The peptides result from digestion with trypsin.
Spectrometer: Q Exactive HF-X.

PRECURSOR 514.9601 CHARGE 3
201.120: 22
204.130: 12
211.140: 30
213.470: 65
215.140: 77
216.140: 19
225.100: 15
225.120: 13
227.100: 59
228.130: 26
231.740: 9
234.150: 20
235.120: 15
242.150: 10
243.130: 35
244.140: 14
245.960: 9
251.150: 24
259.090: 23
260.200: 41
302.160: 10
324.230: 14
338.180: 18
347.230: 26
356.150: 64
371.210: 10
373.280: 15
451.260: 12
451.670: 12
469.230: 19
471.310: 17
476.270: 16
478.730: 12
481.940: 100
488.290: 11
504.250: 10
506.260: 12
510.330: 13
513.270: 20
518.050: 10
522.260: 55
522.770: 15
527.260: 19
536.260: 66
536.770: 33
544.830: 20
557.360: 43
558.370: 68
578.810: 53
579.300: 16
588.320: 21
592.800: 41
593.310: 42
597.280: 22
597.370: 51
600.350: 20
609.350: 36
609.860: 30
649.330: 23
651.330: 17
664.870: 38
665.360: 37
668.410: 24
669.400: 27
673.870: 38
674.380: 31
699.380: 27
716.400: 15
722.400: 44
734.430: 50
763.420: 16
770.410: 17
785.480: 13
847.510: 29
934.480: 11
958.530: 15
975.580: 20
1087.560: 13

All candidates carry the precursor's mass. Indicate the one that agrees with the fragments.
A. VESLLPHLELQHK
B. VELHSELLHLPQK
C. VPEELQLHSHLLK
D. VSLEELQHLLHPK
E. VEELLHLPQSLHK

Select C (VPEELQLHSHLLK). Matched b and y ions: 1 for A, 1 for B, 12 for C, 1 for D and 1 for E.

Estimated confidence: firm, 99%
Interpreted peaks: [(597.370, "y5"), (734.430, "y6"), (722.400, "y12++"), (260.200, "y2"), (673.870, "y11++"), (664.870, "y11-H2O++"), (665.360, "y11-NH3++"), (609.350, "y10++"), (847.510, "y7"), (544.830, "y9++"), (600.350, "y10-H2O++"), (975.580, "y8"), (469.230, "int. PEEL"), (338.180, "int. LHS"), (373.280, "y3"), (958.530, "y8-NH3"), (510.330, "y4"), (488.290, "y8++")]